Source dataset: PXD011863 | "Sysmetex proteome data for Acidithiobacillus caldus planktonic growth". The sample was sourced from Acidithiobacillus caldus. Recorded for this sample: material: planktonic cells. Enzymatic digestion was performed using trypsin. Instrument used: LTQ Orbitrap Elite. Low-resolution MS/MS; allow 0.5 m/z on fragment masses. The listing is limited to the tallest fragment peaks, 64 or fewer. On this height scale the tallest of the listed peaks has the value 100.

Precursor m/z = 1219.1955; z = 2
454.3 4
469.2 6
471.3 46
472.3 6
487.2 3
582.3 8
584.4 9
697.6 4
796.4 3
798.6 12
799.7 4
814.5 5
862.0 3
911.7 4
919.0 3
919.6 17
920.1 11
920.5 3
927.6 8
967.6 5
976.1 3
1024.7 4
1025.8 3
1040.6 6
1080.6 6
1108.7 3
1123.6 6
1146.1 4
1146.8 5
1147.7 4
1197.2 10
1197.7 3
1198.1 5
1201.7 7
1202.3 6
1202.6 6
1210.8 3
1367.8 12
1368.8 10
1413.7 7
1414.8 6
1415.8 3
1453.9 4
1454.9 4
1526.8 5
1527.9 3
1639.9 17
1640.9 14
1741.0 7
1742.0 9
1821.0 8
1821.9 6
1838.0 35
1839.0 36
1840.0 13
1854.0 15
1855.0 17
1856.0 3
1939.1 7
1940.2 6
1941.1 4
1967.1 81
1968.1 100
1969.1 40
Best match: SGATGLLPGMVSRGELLTLLPNLK
How sure: 99%
PTMs: none
Chemical formula: C108H189N29O32S
Bonds covered: 10 of 23
Neutral mass: 2436.376 Da
Residues the ladder does not order: S1-L6, P8-V11, S12-R13, G14-E15, T18-L19, P21-L23
Peak identities: y4 (471.3) | y5 +L (584.4) | y7 +TL (798.6) | y8 +L (911.7) | y9 +L (1024.7) | y11 +GE (1210.8) | y13 +SR (1453.9) | y17 (1838.0) | y17^2 (919.6) | y18^2 +L (976.1) | b6 (487.2) | b15 (1413.7) | b16 +L (1526.8) | b17 +L (1639.9) | b19 +TL (1854.0) | b19^2 (927.6) | b20 +L (1967.1) | b23^2 +PNL (1146.1) | y4-NH3 (454.3) | y17-NH3 (1821.0) | b6-H2O (469.2) | b7-H2O (582.3) | a20 (1939.1) | y4 M+1 (472.3) | y7 M+1 (799.7) | y9 M+1 (1025.8) | b15 M+1 (1414.8) | y13 M+1 (1454.9) | b16 M+1 (1527.9) | b17 M+1 (1640.9) | y17-NH3 M+1 (1821.9) | y17 M+1 (1839.0) | b19 M+1 (1855.0) | b20 M+1 (1968.1)